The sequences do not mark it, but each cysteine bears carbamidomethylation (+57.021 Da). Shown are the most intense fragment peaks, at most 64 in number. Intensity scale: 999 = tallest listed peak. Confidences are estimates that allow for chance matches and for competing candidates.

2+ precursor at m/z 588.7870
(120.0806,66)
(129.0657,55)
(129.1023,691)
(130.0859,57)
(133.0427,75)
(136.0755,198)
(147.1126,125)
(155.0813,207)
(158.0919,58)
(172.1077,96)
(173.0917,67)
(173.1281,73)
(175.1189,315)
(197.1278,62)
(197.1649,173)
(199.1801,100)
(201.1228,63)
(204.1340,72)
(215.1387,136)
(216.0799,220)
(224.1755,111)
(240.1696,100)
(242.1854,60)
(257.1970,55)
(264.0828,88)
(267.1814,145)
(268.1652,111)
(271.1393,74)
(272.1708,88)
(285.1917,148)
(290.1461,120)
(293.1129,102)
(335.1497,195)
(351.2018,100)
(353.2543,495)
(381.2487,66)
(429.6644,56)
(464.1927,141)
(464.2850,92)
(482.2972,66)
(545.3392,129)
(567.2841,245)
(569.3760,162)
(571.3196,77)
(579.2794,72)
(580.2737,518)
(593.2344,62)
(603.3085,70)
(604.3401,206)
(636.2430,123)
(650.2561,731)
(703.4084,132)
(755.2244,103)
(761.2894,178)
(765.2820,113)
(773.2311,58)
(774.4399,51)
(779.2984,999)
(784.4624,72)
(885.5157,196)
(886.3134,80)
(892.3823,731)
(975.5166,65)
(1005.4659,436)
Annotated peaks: y6 at 779.30, y5 at 650.26, y7 at 892.38, precursor-17^2 at 580.27, y8 at 1005.47, y1 at 175.12, y2 at 335.15, y6-18 at 761.29, b2 at 285.19, b2-18 at 267.18, y3 at 464.19, b2-17 at 268.17, b1 at 172.11, C(cam) immonium at 133.04, b3-17 at 381.25, y4 at 593.23, y1-17 at 158.09, a2 at 257.20
Top candidate: [+43.0058]-KLLEGEECR (highly likely)
Explained intensity: 46%
Cleavages seen: 8 of 8
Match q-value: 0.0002

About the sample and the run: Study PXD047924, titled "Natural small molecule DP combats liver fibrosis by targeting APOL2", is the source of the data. The sample originates from Homo sapiens. Experimental condition: strain: LX-2; material: hepatic stellate cells (live-cell labeling); comparison: 10 µM DP-PT probe versus no-probe control. Protease for the digest: trypsin. Precursors were fragmented using HCD; instrument: Q Exactive.